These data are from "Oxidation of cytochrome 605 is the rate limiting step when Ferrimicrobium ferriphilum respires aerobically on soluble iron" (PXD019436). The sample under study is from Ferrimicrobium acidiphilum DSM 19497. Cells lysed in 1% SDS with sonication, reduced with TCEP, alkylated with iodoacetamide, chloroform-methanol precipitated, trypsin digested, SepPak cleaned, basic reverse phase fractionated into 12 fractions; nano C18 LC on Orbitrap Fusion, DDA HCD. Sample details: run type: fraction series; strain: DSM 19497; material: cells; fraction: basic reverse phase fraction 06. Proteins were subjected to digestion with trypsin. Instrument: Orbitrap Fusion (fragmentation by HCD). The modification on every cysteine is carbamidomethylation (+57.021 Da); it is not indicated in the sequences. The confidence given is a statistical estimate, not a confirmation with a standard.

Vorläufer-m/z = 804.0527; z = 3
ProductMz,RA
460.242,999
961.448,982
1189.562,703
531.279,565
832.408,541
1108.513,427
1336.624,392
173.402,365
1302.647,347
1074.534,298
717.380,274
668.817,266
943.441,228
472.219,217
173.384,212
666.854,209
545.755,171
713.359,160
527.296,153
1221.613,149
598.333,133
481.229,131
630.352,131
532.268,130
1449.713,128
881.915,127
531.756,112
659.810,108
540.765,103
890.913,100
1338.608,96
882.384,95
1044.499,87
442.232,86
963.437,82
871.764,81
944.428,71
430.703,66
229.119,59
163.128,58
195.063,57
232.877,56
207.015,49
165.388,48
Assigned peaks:
- 229.119: internal DI
- 430.703: b8²⁺
- 442.232: y4-H2O
- 460.242: y4
- 472.219: b9-H2O²⁺
- 481.229: b9²⁺
- 527.296: b5
- 531.279: y5
- 545.755: b10-H2O²⁺
- 598.333: b6
- 630.352: y6
- 659.810: b12-H2O²⁺
- 668.817: b12²⁺
- 713.359: b7
- 717.380: y7
- 832.408: y8
- 890.913: b16²⁺
- 943.441: b9-H2O
- 961.448: b9
- 1074.534: y10
- 1108.513: b10
- 1189.562: y11
- 1302.647: y12
- 1336.624: b12
- 1449.713: b13
Potential peptides:
#1 ARDIAADM[+15.9949]TFLDLEDSVAPSEK (confidence 0.99)
Mods: oxidation on M8; Elemental formula: C102H164N26O39S; Calculated monoisotopic mass: 2409.1370 Da; Bond coverage: 14 of 21; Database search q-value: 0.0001; From protein: Malyl-CoA lyase (mcl1, A0A0D8FWP4); Position in protein: 27-48; Species: Ferrimicrobium acidiphilum; Neutral mass: 2409.136 Da; Order taken from the database: A1-A5, P19-K22